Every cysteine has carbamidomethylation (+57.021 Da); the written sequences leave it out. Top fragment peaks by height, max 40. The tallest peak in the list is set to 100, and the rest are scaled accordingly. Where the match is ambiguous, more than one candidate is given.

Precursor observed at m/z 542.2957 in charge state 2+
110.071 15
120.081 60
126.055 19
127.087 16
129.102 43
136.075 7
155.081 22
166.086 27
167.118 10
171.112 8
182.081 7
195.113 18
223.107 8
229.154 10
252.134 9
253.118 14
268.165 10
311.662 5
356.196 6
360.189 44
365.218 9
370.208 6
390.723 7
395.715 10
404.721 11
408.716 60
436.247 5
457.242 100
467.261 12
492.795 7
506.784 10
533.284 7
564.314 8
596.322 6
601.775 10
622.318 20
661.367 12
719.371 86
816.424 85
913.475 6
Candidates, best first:
- LGPPPPSGKFS 0.99
Share of listed intensity explained: 74%
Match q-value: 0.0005
Source protein: Calcium load-activated calcium channel (TMCO1, Q9UM00)
Precursor neutral mass: 1082.577 Da
Order taken from the database: L1-G2, P6-K9, F10-S11
Assignments:
mz,ion
120.081,immonium F
127.087,internal-GP-CO
155.081,internal-GP
167.118,internal-PP-CO
171.112,b2
195.113,internal-PP
252.134,internal-GPP
253.118,y2
268.165,b3
311.662,y6²⁺
360.189,y7²⁺
365.218,b4
370.208,internal-PSGK
408.716,y8²⁺
457.242,y9²⁺
467.261,internal-PPSGK
533.284,p-H2O²⁺
564.314,internal-PPPSGK
622.318,y6
719.371,y7
816.424,y8
913.475,y9

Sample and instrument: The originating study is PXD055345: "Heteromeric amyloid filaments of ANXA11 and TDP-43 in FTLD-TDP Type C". The sample was sourced from Homo sapiens. Experimental condition: material: prefrontal cortex, sarkosyl-insoluble filament extract; clinical group: FTLD-TDP type C; extract: sarkosyl-insoluble, chymotrypsin digest; fraction: 4. enzyme=chymotrypsin. Which instrument and fragmentation? Q Exactive Plus and HCD.